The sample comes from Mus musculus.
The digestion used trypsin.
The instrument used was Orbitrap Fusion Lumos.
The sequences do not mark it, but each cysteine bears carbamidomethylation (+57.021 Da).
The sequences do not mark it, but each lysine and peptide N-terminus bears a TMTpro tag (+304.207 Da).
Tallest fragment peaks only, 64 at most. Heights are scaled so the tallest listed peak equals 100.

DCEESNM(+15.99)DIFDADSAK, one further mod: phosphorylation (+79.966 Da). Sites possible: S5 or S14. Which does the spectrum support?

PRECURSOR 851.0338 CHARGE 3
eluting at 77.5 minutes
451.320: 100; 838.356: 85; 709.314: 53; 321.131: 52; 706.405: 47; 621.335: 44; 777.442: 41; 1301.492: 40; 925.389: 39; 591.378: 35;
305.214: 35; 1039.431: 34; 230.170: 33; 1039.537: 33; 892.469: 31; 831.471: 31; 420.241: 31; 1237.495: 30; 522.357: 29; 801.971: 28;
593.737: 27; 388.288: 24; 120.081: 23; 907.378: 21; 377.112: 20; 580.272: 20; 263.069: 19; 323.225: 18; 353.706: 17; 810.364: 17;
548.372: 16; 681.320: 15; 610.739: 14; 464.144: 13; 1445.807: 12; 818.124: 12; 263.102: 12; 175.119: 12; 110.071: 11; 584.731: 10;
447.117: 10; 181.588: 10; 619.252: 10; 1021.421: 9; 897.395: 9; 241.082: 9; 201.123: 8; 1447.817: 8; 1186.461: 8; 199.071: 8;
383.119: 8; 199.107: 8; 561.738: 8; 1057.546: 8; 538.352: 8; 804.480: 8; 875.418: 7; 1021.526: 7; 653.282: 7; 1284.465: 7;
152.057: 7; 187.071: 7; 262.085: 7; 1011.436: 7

Modification site S14, peptide DCEESNM(+15.99)DIFDADS(+79.97)AK. Take b5+ at 925.389, b6+ at 1039.431 and b8+ at 1301.492: this evidence fits S14 and not S5.

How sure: 99%
Identified fragments: y1+ (451.320), y2+ (522.357), y5+ (875.418), b1+ (420.241), b2+ (580.272), b3+ (709.314), b4+ (838.356), b5+ (925.389), b6+ (1039.431), b7+ (1186.461), b8+ (1301.492), y3-H3PO4+ (591.378), y4-H3PO4+ (706.405), y4-H3PO4++ (353.706), y5-H3PO4+ (777.442), y6-H3PO4+ (892.469), y7-H3PO4+ (1039.537), b5-H2O+ (907.378), b6-H2O+ (1021.421), b8-CH4SO+ (1237.495), b8-NH3+ (1284.465), a3+ (681.320), a4+ (810.364), a5+ (897.395), a6+ (1011.436), internal DA (187.071), internal NM(+15.99) (262.085), internal M(+15.99)D (263.069), internal FD (263.102), internal NM(+15.99)D (377.112), internal SNM(+15.99)D (464.144), F immonium (120.081), intact tag (305.214)